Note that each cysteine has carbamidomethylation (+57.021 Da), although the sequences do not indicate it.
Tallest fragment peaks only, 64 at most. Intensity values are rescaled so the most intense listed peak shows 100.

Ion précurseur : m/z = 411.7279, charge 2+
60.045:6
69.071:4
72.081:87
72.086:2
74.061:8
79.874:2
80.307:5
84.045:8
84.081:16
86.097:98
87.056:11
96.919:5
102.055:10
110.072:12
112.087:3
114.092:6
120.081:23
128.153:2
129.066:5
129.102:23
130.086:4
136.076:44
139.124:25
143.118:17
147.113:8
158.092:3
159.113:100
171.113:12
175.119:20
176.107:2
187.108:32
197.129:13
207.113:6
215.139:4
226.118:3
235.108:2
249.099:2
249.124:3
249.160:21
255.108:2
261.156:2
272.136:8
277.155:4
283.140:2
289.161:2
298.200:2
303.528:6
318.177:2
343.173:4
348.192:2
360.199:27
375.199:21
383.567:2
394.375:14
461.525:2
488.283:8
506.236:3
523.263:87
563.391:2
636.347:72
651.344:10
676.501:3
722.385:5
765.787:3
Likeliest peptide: SVIYANR [very strong, 99%]
Calculated monoisotopic mass: 821.4396 Da; Intensity explained: 67%; Bonds covered: 5 of 6; Residues the ladder does not order: S1-V2
Ion assignments:
175.119  y_1
289.161  y_2
360.199  y_3
523.263  y_4
636.347  y_5
187.108  b_2
158.092  y_1-NH3
272.136  y_2-NH3
343.173  y_3-NH3
506.236  y_4-NH3
60.045  a_1
159.113  a_2
207.113  int(YA-CO)
235.108  int(YA)
249.160  int(IY-CO)
277.155  int(IY)
348.192  int(IYA)
72.081  V immonium
86.097  L/I immonium
87.056  N immonium
112.087  R-NH3 immonium
136.076  Y immonium

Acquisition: The sample was obtained from Schistosoma mansoni. The sample: material: esophageal fragment; time: adult, 45 days after mouse infection. Protease used: trypsin.